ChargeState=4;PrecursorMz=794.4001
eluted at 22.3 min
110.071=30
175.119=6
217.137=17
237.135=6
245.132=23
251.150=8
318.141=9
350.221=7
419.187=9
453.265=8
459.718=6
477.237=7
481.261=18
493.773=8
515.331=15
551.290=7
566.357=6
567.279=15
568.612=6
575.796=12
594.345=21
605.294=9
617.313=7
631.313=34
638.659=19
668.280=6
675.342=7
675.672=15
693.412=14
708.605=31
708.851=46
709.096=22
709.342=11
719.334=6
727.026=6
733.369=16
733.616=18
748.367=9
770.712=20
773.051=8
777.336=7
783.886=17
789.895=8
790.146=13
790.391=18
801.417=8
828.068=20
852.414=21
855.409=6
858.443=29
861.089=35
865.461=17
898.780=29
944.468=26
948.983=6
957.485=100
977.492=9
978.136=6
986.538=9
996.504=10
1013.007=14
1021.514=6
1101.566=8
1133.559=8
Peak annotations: 175.119 = y1; 515.331 = y4; 801.417 = y7; 858.443 = y8; 986.538 = y9; 493.773 = y9++; 1101.566 = y10; 551.290 = y10++; 748.367 = y14++; 783.886 = y15++; 852.414 = y16++; 568.612 = y16+++; 957.485 = y18++; 638.659 = y18+++; 1021.514 = y19++; 727.026 = y20+++; 770.712 = y21+++; 828.068 = y23+++; 861.089 = y24+++; 898.780 = y25+++; 944.468 = y26+++; 708.605 = y26++++; 977.492 = y27+++; 733.369 = y27++++; 245.132 = b2; 481.261 = b4; 594.345 = b5; 693.412 = b6; 865.461 = b8; 996.504 = b9; 1133.559 = b10; 567.279 = b10++; 631.313 = b11++; 773.051 = b21+++; 1013.007 = y19-NH3++; 217.137 = a2; 453.265 = a4; 789.895 = p-H2O++++; 790.146 = p-NH3++++; 237.135 = internal VH; 251.150 = internal HL; 350.221 = internal LVH; 110.071 = H immonium; 708.851 = y26++++ 13C; 709.096 = y26++++ 13C2; 709.342 = y26++++ 13C3; 733.616 = y27++++ 13C; 790.391 = p-NH3++++ 13C
Proposed sequence: MLVHLVGDMHQPLHAGHAEDKGGNDIQVR (confident)
Chemical formula: C135H216N44O41S2; Calculated monoisotopic mass: 3173.5611 Da; Precursor mass error: +3.2 ppm; Intensity explained: 87%; Bonds covered: 18 of 28; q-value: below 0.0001; Protein's organism: Cellulophaga lytica; Residues whose order the peaks leave open: M1-L2, G7-D8, P12-L13, G16-E19, G23-D25, I26-V28

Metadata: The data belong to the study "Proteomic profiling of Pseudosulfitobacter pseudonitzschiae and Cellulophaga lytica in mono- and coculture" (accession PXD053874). The study covers Cellulophaga lytica and Pseudosulfitobacter pseudonitzschiae. Recorded for this sample: material: cells from agar colonies; medium: RMAR agar (1.2% agar). Cleaved with trypsin. Tandem mass spectra were obtained on Orbitrap Exploris 480 by means of HCD fragmentation.